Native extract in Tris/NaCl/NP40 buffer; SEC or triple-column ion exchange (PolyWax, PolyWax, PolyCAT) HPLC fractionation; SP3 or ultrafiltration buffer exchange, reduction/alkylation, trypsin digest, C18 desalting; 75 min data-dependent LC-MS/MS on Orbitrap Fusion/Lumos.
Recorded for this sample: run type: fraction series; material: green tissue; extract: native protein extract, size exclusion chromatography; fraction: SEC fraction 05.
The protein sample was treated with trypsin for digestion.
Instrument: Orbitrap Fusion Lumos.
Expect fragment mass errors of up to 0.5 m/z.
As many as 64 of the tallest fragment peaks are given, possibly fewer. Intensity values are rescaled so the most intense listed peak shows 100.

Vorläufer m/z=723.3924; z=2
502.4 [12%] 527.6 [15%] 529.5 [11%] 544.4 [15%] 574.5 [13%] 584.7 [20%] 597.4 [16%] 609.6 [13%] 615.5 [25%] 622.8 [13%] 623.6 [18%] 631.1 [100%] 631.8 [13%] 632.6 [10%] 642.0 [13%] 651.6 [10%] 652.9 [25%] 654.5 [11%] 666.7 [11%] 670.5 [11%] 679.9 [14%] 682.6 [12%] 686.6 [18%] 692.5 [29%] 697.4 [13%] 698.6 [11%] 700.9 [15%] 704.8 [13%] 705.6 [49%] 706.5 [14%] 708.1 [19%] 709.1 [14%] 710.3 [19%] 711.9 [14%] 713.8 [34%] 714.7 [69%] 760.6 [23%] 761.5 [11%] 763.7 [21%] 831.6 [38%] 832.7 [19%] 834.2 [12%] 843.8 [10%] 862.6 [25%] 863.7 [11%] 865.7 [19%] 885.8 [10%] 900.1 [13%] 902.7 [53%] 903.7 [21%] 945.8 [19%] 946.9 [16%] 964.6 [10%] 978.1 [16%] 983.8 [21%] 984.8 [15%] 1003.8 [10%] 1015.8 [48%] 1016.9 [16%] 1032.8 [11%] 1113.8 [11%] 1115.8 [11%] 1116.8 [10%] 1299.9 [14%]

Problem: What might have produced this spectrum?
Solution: TDTILAAEEEILK
P(correct): 0.99

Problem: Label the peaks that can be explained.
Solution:
mz,ion
502.4,y(4)
760.6,y(6)
831.6,y(7)
902.7,y(8)
1015.8,y(9)
544.4,b(5)
615.5,b(6)
686.6,b(7)
1299.9,b(12)
597.4,b(6)-H2O
714.7,p-H2O++
761.5,y(6) isotope
832.7,y(7) isotope
903.7,y(8) isotope
1016.9,y(9) isotope

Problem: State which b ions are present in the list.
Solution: b5, b6, b7 and b12.